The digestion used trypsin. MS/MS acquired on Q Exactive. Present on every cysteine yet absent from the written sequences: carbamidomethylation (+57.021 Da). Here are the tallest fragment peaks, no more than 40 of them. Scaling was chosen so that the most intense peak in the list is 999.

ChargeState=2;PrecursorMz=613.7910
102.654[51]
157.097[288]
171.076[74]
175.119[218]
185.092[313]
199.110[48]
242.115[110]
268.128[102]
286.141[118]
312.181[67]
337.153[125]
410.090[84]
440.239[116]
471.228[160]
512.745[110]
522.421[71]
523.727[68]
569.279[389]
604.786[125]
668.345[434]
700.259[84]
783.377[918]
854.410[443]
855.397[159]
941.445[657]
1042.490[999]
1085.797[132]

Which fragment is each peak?
mz,ion
175.119,y1 +R
312.181,y2 +H
440.239,y3 +Q
569.279,y4 +E
668.345,y5 +V
783.377,y6 +D
854.410,y7 +A
941.445,y8 +S
471.228,y8(2+)
1042.490,y9 +T
185.092,b2 +SP
286.141,b3 +T
512.745,y9-H2O(2+)
268.128,b3-H2O
157.097,a2
604.786,precursor-H2O(2+)
199.110,internal-PT

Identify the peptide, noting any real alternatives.
  SPTSADVEQHR 99%

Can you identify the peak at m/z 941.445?
Peak at m/z 941.445, assigned y8: the last 8 residues (SADVEQHR), charge 1+.

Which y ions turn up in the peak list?
y1, y2, y3, y4, y5, y6, y7, y8 and y9.

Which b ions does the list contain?
b2 and b3.